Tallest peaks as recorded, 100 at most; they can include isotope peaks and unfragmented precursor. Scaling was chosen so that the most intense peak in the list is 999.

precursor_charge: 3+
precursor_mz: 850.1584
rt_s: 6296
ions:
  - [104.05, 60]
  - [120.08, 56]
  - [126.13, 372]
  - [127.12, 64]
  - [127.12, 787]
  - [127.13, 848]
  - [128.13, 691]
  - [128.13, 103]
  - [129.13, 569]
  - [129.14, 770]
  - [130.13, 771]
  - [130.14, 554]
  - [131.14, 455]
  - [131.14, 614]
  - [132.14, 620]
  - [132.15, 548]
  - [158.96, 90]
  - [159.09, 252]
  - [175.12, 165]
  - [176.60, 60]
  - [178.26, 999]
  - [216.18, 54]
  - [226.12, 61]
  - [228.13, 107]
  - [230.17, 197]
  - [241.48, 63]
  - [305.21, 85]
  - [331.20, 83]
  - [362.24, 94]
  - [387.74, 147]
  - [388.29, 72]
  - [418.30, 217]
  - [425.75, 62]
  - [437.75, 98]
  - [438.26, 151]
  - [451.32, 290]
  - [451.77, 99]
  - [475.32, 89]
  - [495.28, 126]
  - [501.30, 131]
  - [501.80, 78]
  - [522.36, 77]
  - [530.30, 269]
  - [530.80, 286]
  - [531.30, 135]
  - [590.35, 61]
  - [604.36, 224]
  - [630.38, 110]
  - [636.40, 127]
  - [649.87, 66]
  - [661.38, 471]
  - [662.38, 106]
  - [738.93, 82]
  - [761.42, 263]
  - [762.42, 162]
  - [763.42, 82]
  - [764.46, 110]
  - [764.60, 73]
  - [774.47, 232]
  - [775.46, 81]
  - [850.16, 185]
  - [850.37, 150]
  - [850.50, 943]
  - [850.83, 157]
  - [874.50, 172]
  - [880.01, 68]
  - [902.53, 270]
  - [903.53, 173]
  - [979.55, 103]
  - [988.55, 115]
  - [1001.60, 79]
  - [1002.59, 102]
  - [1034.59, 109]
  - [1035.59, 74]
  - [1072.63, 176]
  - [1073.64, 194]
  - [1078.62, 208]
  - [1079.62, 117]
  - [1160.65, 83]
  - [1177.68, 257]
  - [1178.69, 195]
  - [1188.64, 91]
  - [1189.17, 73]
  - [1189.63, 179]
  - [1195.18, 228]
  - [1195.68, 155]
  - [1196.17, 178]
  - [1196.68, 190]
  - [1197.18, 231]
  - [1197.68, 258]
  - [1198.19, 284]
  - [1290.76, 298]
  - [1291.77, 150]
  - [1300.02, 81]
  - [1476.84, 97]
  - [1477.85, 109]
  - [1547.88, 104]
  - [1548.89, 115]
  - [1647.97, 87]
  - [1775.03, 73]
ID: (+304.21)-GLEGLQVAWLVVEK(+304.21)NER
Estimated confidence: probable
Chemical formula: C103[13C]14H192N26[15N]4O32
Error: -5.3 ppm
Share of listed intensity explained: 60%
Bonds covered: 14 of 16
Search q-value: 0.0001
Protein: Mitogen-activated protein kinase kinase kinase 20 (Map3k20, Q9ESL4)
Residues: 208-224
Measured neutral mass: 2547.453 Da
Matched peaks: 126.13 reporter, 127.12 reporter, 127.12 reporter, 127.13 reporter, 128.13 reporter, 128.13 reporter, 129.13 reporter, 129.14 reporter, 130.13 reporter, 130.14 reporter, 131.14 reporter, 131.14 reporter, 132.14 reporter, 132.15 reporter, 159.09 immonium W, 175.12 y1, 305.21 cleaved tag, 362.24 b1, 425.75 y4^2, 475.32 b2, 530.80 y6-18^2, 531.30 y6-18^2 M+1, 604.36 b3, 661.38 b4, 662.38 b4 M+1, 738.93 y9^2, 774.47 b5, 775.46 int. VEK(+304.21)N, 850.16 parent^3, 902.53 b6, 979.55 y5, 1001.60 b7, 1072.63 b8, 1073.64 b8 M+1, 1078.62 y6, 1079.62 y6 M+1, 1160.65 y7-17, 1177.68 y7, 1178.69 y7 M+1, 1290.76 y8, 1291.77 y8 M+1, 1476.84 y9, 1477.85 y9 M+1, 1547.88 y10, 1548.89 y10 M+1, 1775.03 y12
Probable second peptide in the scan: (+304.21)-LPDMLNAEIVLGNVQNAK(+304.21), 3+, precursor 849.82. Ions: 451.32 y1, 522.36 y2, 630.38 b3, 636.40 y3, 761.42 b4, 764.46 y4, 874.50 b5, 988.55 b6, 1034.59 y7

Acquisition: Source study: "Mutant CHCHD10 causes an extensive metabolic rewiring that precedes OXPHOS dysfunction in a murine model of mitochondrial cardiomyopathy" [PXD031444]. The sample material stems from Mus musculus. Sample details: material: heart. The digesting enzyme was trypsin. The instrument in this experiment was Orbitrap Fusion Lumos; ions were fragmented by HCD.